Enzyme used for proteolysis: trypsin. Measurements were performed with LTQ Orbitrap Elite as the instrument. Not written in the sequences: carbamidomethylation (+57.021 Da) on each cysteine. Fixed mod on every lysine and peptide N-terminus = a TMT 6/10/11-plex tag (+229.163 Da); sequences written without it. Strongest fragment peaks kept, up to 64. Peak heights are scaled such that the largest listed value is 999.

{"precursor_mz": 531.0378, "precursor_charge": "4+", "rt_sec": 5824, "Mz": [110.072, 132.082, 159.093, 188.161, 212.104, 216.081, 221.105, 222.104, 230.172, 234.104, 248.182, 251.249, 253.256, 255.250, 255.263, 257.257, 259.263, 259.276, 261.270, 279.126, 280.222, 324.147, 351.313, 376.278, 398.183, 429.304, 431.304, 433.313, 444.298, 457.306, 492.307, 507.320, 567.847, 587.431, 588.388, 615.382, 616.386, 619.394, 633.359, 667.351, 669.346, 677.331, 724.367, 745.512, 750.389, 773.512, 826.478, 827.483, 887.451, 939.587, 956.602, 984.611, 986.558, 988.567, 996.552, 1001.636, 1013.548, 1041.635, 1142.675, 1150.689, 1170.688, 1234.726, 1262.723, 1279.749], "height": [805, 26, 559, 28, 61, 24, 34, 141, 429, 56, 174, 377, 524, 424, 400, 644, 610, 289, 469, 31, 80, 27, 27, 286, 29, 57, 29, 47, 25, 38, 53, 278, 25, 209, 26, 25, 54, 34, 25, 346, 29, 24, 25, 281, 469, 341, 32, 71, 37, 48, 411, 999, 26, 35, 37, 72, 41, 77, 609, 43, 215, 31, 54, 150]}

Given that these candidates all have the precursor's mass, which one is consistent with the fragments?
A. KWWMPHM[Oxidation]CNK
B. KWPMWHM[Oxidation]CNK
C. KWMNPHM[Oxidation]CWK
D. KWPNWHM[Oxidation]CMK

D.

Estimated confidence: almost certain, 99%
Labelled peaks:
- imm H, 110.072
- imm W, 159.093
- cleaved tag, 230.172
- y1, 376.278
- int WPN, 398.183
- y2, 507.320
- b1, 587.431
- y3, 667.351
- a2, 745.512
- y4-CH4SO, 750.389
- b2, 773.512
- y5-CH4SO, 887.451
- b4, 984.611
- b5, 1170.688